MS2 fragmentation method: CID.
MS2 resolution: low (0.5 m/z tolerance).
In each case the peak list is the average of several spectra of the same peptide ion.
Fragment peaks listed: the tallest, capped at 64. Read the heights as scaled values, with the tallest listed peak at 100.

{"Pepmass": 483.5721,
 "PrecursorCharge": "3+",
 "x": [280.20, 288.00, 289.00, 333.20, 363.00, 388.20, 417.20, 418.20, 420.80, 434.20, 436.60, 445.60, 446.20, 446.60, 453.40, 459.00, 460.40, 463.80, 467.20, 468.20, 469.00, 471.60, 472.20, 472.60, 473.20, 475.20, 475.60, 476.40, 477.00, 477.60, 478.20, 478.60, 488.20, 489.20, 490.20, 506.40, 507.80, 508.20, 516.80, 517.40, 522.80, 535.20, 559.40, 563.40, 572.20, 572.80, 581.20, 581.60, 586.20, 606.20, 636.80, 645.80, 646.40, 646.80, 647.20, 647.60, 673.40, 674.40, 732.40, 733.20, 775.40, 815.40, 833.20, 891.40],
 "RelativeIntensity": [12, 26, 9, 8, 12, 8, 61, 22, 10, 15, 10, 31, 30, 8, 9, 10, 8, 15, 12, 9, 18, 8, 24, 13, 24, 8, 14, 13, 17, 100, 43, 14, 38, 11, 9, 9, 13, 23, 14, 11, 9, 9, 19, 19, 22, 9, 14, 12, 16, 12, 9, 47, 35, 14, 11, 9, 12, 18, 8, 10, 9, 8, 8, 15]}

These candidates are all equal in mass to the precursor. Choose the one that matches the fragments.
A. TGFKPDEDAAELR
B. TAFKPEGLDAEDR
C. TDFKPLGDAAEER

A, sequence TGFKPDEDAAELR. Ion matches (b and y): 16 for A, 4 for B and 4 for C.

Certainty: 99%
Explained peaks: y(2) or b(3)-H2O = 288.00, b(7) 2+ = 388.20, y(3) = 417.20, y(3) M+1 = 418.20, b(4) = 434.20, b(8) 2+ = 445.60, parent-H2O 3+ = 477.60, y(4) = 488.20, y(4) M+1 = 489.20, b(10) 2+ = 516.80, y(5) = 559.40, y(10) 2+ or b(11)-H2O 2+ = 572.20, b(11) 2+ = 581.20, y(11) 2+ = 645.80, y(6) or y(12) 2+ = 674.40, b(7) = 775.40